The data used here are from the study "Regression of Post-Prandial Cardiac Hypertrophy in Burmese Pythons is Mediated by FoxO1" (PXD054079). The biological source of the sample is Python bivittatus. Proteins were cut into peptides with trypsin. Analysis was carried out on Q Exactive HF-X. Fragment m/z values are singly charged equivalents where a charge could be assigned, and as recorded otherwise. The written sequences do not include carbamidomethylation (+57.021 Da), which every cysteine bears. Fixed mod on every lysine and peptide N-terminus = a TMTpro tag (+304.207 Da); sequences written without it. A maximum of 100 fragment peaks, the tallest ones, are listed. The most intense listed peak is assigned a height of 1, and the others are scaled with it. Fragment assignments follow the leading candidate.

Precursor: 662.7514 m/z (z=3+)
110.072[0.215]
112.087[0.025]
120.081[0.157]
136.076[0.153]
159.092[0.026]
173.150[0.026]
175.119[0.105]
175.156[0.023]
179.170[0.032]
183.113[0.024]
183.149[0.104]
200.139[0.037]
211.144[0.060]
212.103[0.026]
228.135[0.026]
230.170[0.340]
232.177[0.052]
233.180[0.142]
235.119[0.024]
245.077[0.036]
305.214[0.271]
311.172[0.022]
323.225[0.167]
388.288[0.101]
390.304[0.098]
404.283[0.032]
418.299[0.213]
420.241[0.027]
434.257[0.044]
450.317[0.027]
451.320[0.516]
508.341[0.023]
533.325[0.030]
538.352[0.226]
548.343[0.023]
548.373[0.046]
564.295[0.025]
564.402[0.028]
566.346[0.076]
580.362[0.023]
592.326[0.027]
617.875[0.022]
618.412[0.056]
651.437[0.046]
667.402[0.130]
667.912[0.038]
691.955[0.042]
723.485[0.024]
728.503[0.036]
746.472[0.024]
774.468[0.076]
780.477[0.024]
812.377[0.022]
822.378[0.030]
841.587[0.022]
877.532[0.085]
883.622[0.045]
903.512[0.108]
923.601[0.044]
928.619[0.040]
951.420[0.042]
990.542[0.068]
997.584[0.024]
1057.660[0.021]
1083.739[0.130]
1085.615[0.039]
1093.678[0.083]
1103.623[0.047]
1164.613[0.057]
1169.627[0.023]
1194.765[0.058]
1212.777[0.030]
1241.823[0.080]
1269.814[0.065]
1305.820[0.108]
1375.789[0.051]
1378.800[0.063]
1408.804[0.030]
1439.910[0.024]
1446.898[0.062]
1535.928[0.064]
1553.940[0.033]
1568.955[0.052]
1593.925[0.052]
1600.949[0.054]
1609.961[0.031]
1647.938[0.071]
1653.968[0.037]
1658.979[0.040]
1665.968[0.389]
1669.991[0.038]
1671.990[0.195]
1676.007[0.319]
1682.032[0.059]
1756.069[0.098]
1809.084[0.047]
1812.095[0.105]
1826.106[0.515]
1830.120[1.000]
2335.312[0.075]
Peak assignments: {"451.320": "y1+ +K", "883.622": "y2+ +K", "1083.739": "y4+ +SL", "1212.777": "y5+ +E", "1439.910": "y7+ +NL", "1568.955": "y8+ +E", "418.299": "b1+ +L", "774.468": "b4+ +ENL", "903.512": "b5+ +E", "990.542": "b6+ +S", "1103.623": "b7+ +L", "1535.928": "b8+ +K", "1194.765": "y5-H2O+", "1085.615": "b7-H2O+", "390.304": "a1+", "746.472": "a4+", "305.214": "tag ion"}
Rank 1: LENLESLKK
ID confidence: confident
Modified residues: only the fixed ones | Chemical formula: C71[13C]21H159N15[15N]6O25 | Theoretical neutral mass: 1985.2343 Da | Mass error: -1.0 ppm | Explained intensity: 21% | Cleavages seen: 7 of 8 | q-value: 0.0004 | Neutral mass: 1985.232 Da